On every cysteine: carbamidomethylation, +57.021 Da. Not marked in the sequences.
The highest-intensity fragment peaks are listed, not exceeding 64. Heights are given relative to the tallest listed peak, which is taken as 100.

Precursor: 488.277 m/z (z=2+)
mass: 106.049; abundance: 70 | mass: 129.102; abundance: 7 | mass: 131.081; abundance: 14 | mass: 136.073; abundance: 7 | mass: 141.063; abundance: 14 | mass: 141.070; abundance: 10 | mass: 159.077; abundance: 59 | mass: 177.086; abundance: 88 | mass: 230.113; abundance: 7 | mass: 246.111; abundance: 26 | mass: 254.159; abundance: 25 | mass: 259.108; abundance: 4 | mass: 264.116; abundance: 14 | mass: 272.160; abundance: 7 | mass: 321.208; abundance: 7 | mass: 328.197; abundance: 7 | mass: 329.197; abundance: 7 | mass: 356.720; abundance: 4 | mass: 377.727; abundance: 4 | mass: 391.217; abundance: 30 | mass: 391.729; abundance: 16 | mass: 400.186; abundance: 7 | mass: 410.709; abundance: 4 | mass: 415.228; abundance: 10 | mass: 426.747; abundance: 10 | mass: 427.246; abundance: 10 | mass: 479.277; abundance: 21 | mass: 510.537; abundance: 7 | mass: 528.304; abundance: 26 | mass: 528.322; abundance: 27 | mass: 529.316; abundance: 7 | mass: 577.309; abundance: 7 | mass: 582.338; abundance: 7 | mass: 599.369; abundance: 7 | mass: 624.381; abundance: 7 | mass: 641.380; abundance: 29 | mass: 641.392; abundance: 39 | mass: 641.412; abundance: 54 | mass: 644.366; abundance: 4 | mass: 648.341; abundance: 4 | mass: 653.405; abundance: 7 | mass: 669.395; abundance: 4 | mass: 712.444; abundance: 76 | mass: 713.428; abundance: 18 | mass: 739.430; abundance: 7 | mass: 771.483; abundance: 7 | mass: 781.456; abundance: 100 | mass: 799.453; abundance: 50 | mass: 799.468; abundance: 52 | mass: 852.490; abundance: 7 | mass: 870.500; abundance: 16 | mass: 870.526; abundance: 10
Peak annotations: 106.049 -> y1 +S, 177.086 -> y2 +A, 264.116 -> y3 +S, 648.341 -> y7, 328.197 -> b3 +KAQ, 415.228 -> b4 +S, 528.322 -> b5 +L, 641.392 -> b6 +L, 321.208 -> b6^2, 712.444 -> b7 +A, 356.720 -> b7^2, 799.468 -> b8 +S, 870.500 -> b9 +A, 159.077 -> y2-H2O, 246.111 -> y3-H2O, 624.381 -> b6-NH3, 781.456 -> b8-H2O, 391.729 -> b8-NH3^2, 852.490 -> b9-H2O, 426.747 -> b9-H2O^2, 427.246 -> b9-NH3^2, 479.277 -> prec-H2O^2, 230.113 -> internal-ASA, 272.160 -> internal-LAS, 529.316 -> b5 iso1
Best candidate: KAQSLLASAS (secure)
Mods: none; Elemental formula: C41H74N12O15; Monoisotopic mass: 974.5397 Da; Matched intensity: 65%; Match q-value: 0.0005; Measured neutral mass: 974.539 Da; Order taken from the database: K1-Q3

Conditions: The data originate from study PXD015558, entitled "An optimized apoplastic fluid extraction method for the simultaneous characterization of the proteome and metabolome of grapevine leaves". The origin of the sample is Vitis vinifera. The sample: material: leaf apoplastic fluid; extract: apoplastic proteins, methanol/ammonium acetate precipitated, in-gel trypsin digest. Proteins were cut into peptides with trypsin. MS/MS acquired on TripleTOF 6600.